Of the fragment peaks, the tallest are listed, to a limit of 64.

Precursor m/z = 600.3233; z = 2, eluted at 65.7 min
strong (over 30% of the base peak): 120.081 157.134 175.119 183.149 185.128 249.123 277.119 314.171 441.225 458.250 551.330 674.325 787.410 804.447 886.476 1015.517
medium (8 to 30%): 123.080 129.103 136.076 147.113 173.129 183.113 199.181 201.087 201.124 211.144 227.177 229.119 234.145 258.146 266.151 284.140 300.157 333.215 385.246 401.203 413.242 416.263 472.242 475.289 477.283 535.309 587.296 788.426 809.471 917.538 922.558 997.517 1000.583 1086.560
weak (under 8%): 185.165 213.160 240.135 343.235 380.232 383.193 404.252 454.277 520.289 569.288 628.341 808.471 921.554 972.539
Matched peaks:
- 175.119: y1
- 458.250: y3
- 587.296: y4
- 674.325: y5
- 787.410: y6
- 886.476: y7
- 1015.517: y8
- 1086.560: y9
- 185.128: b2
- 314.171: b3
- 413.242: b4
- 441.225: y3-NH3
- 569.288: y4-H2O
- 997.517: y8-H2O
- 157.134: a2
- 385.246: a4
- 173.129: internal LS-CO
- 183.113: internal LS-H2O
- 185.165: internal VL-CO
- 201.087: internal AE
- 201.124: internal LS
- 213.160: internal VL
- 229.119: internal EV
- 284.140: internal PW
- 300.157: internal AEV
Sequences that fit:
1. LAEVLSEPWR	almost certain
Modifications: none | Calculated mass: 1198.6346 Da | Mass error: -2.1 ppm | Backbone bonds with an ion: 8 of 9 | Organism: Homo sapiens | Order not shown by the fragments: P8-W9

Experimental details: The sample was sourced from Homo sapiens. Sample details: clinical group: histologically normal; time: adult; material: heart; extract: basic reversed-phase peptide fractionation; method: basic reversed-phase fractionation, LTQ Orbitrap Elite; fraction: 21. The method of fragmentation was HCD.